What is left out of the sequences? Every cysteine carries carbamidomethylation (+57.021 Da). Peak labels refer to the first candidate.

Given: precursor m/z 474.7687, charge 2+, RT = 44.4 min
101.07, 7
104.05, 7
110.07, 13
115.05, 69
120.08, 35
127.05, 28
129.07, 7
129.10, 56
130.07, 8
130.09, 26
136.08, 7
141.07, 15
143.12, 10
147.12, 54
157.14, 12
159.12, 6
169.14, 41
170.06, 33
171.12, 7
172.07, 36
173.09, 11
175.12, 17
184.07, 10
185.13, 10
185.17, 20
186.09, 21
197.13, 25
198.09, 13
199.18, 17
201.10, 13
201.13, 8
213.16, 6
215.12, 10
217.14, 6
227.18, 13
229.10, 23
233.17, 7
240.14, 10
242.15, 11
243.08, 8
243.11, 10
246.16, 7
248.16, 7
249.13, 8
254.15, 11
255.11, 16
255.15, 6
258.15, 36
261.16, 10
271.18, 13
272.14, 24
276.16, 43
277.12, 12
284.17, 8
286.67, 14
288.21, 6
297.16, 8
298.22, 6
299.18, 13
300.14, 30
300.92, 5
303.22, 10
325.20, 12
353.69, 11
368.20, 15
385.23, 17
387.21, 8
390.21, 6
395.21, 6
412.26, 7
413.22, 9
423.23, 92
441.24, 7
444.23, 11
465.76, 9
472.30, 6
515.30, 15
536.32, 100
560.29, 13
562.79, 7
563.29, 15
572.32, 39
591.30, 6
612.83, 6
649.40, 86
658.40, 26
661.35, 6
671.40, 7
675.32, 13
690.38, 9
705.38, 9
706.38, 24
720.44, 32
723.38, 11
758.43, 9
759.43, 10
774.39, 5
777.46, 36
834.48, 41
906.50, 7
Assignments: internal GA-CO 101.07, b2 115.05, immonium F 120.08, internal GA 129.07, y1-H2O 129.10, y1-NH3 130.09, y1 147.12, internal AL-CO 157.14, b3 172.07, internal AL 185.13, internal GGA 186.09, internal LL-CO 199.18, a4 201.10, internal LL 227.18, b4 229.10, internal LF-CO 233.17, internal GAL 242.15, internal GGGA 243.11, internal FE-CO 249.13, y2-H2O 258.15, internal LF 261.16, a5 272.14, y2 276.16, internal FE 277.12, internal ALL 298.22, internal GGAL 299.18, b5 300.14, a6 385.23, internal LFE 390.21, b6-H2O 395.21, b6 413.22, y3 423.23, p-H2O(2+) 465.76, y4 536.32, y5 649.40, y6 720.44, y7 777.46, y8 834.48
Suggested sequence: GGGGALLFEK (99%)
Modifications: none | Elemental formula: C43H69N11O13 | Calculated mass: 947.5076 Da | Explained intensity: 58% | Cleavages seen: 8 of 9 | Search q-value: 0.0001
Probably co-isolated: VPVSMFSVGPDRK, charge 3, m/z 473.60; its peaks: b2 197.13, y2 303.22, y4 515.30, y5 572.32, y6 671.40, y7 758.43

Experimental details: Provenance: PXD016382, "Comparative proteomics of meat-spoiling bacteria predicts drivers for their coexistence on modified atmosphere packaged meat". Sample details: material: bacterial cells; medium: meat simulation medium; time: exponential growth phase. Protease for the digest: trypsin. Instrument and fragmentation method: Q Exactive HF-X, HCD.